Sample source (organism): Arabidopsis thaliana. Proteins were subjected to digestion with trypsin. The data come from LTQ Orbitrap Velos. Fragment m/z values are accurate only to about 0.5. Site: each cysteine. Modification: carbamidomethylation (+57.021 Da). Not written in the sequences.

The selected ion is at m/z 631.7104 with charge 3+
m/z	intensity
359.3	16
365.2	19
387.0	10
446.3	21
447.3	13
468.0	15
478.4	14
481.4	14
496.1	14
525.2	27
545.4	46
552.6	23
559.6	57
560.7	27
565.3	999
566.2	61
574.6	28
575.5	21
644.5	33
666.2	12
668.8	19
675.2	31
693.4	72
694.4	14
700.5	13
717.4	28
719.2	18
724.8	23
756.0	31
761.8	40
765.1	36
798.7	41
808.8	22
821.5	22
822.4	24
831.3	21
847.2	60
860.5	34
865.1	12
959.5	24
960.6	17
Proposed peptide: no reliable match
Precursor neutral mass: 1892.109 Da